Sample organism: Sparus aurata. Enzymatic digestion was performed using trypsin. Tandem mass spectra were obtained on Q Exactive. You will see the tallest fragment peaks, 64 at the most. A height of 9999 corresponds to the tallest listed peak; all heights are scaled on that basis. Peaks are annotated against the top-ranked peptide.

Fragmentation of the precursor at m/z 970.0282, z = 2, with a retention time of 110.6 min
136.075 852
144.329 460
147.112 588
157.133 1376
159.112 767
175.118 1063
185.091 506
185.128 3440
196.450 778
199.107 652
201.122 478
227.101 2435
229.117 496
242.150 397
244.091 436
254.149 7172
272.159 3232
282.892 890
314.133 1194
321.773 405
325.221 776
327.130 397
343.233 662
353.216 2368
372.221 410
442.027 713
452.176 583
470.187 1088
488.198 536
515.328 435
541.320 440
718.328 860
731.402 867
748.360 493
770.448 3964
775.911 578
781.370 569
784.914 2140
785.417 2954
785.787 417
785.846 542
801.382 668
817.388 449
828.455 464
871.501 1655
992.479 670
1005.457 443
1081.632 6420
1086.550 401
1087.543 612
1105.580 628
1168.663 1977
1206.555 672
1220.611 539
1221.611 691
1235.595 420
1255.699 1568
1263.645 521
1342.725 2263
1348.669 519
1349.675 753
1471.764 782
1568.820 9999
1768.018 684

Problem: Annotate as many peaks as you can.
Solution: 175.118 -> y1, 770.448 -> y7, 871.501 -> y8, 1081.632 -> y10, 541.320 -> y10²⁺, 1168.663 -> y11, 1255.699 -> y12, 1342.725 -> y13, 1471.764 -> y14, 1568.820 -> y15, 784.914 -> y15²⁺, 185.128 -> b2, 272.159 -> b3, 775.911 -> y15-H2O²⁺, 254.149 -> b3-H2O, 353.216 -> b4-H2O, 157.133 -> a2, 185.091 -> internal-SP, 199.107 -> internal-TP, 201.122 -> internal-LS, 227.101 -> internal-PE, 242.150 -> internal-LQ, 314.133 -> internal-PES, 488.198 -> internal-PESSS, 785.417 -> y15²⁺+i

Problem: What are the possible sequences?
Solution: {"ALSVPESSSPLTPLQSGLR": 0.99}

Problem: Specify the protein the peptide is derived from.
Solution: FAST kinase domain-containing protein 4 (TBRG4, A0A671TVS8), residues 481 to 499.

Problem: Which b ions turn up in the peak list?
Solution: b2 and b3.